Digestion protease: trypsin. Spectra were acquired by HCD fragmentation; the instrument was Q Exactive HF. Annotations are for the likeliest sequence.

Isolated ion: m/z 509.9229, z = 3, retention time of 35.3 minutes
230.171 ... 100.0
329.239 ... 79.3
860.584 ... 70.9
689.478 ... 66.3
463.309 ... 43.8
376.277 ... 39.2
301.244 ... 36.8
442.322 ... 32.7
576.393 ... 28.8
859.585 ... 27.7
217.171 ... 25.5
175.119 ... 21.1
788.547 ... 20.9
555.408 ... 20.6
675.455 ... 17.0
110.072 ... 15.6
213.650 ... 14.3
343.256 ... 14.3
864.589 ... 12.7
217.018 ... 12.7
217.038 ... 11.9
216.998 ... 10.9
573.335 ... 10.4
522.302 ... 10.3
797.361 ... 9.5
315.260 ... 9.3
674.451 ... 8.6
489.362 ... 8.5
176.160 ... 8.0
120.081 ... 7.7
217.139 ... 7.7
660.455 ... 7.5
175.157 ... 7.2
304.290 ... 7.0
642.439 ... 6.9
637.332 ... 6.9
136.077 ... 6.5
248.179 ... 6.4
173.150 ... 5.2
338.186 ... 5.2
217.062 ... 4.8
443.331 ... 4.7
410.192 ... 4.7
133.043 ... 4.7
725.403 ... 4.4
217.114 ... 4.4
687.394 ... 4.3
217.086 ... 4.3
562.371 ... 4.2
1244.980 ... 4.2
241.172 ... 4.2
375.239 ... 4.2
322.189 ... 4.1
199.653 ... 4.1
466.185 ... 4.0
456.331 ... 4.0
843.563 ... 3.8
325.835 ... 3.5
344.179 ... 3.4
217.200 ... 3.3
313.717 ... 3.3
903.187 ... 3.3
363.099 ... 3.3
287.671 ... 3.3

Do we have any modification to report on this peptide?
Yes, modified as follows: a TMT 6/10/11-plex tag on the N-terminus, oxidation on M3 and carbamidomethylation on C6.

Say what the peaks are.
175.119 [y1 +R] | 375.239 [y3 +SI] | 522.302 [y4 +F] | 637.332 [y5 +D] | 797.361 [y6 +C(cam)] | 329.239 [b1 +(tmt)-V] | 573.335 [b3 +PM(ox)] | 301.244 [a1] | 120.081 [imm F] | 133.043 [imm C(cam)] | 230.171 [tag ion]

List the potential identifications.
{"(tmt)-VPM(ox)ASC(cam)DFSIR": "very strong, 99%"}

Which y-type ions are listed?
y1, y3, y4, y5 and y6.

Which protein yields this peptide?
Glucosylceramidase (Gba1, B2RYC9), residues 140 to 150.

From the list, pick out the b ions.
b1 and b3.